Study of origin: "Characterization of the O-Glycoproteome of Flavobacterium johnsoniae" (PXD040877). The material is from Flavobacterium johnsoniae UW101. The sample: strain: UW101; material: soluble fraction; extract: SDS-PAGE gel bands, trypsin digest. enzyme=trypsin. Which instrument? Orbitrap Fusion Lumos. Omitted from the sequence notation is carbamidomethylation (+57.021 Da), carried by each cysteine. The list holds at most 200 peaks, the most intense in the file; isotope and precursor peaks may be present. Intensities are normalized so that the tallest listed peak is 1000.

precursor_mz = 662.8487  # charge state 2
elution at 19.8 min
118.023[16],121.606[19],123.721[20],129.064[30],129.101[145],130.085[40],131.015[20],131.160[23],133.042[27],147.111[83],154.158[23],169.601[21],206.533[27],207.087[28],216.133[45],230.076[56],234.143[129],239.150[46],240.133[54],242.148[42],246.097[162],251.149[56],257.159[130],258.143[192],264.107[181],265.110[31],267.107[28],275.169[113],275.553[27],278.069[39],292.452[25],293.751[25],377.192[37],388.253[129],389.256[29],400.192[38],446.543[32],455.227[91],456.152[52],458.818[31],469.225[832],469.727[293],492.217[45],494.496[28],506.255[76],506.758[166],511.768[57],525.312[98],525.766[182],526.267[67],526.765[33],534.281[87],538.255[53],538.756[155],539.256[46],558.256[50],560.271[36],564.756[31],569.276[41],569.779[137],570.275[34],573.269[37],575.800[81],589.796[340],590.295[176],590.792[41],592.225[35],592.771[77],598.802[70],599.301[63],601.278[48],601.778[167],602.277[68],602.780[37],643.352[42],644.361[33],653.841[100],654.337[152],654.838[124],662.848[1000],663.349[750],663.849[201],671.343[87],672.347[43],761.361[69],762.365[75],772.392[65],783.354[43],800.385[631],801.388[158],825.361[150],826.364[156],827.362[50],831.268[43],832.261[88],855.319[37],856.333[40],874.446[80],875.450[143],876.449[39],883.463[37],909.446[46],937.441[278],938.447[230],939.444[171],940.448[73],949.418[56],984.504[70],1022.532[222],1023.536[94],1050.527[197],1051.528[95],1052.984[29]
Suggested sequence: RNESAIEHLQK
Confidence: almost certain
PTMs: none
Calculated monoisotopic mass: 1323.6895 Da
Precursor mass error: -5.0 ppm
Explained intensity: 66%
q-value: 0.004
From protein: Glycerol-3-phosphate dehydrogenase (Fjoh_0762, A5FLX1)
Protein positions: 35-45
Precursor neutral mass: 1323.683 Da
Specificity: one end was not made by the enzyme
Order taken from the database: R1-E3, S4-A5
Fragment assignments: 147.111 = y1, 275.169 = y2, 388.253 = y3, 525.312 = y4, 400.192 = b3, 558.256 = b5, 671.343 = b6, 800.385 = b7, 937.441 = b8, 469.225 = b8++, 1050.527 = b9, 525.766 = b9++, 589.796 = b10++, 129.101 = y1-H2O, 130.085 = y1-NH3, 257.159 = y2-H2O, 258.143 = y2-NH3, 783.354 = b7-NH3, 643.352 = a6, 772.392 = a7, 909.446 = a8, 1022.532 = a9, 653.841 = precursor-H2O++, 654.337 = precursor-NH3++, 662.848 = precursor++, 242.148 = internal LQ, 251.149 = internal HL, 267.107 = internal EH, 389.256 = y3 isotope, 469.727 = b8++ isotope, 526.267 = b9++ isotope, 526.765 = b9++ 2nd isotope, 590.295 = b10++ isotope, 590.792 = b10++ 2nd isotope, 644.361 = a6 isotope, 654.838 = precursor-NH3++ isotope, 663.349 = precursor++ isotope, 663.849 = precursor++ 2nd isotope, 672.347 = b6 isotope, 801.388 = b7 isotope, 938.447 = b8 isotope, 939.444 = b8 2nd isotope, 940.448 = b8 3rd isotope, 1023.536 = a9 isotope, 1051.528 = b9 isotope